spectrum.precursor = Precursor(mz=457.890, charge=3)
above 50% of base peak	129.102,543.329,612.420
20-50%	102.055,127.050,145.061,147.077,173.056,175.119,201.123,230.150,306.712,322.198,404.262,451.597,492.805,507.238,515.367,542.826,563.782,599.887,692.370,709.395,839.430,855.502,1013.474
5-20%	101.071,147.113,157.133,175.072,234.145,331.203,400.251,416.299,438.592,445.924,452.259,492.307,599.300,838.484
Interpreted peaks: 129.102 (y1-H2O) | 102.055 (immonium E) | 507.238 (y8^2+) | 147.077 (a2) | 839.430 (y7) | 563.782 (y9^2+) | 1013.474 (y8) | 599.300 (y10^2+) | 234.145 (y2) | 147.113 (y1) | 175.072 (b2)
Peptide matches:
  SSALC(pam)FNKSESK, probability 90%
Modified residues: propionamide on C5 | Theoretical neutral mass: 1370.6500 Da | Matched intensity: 31% | Bond coverage: 6 of 11 | Protein's organism: Akkermansia muciniphila | Measured neutral mass: 1370.648 Da

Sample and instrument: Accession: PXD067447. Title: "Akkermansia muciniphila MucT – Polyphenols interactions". Source species: Akkermansia muciniphila ATCC BAA-835. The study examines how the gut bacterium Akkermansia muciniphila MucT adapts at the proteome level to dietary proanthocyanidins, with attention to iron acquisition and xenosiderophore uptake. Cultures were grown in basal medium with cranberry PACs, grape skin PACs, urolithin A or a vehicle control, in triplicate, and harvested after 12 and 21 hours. Recorded for this sample: strain: MucT (ATCC BAA-835); material: cells; medium: basal medium; treatment: vehicle control; time: 21 h. Enzyme: trypsin. For these measurements the instrument was Orbitrap Exploris 480 and fragmentation was done by HCD.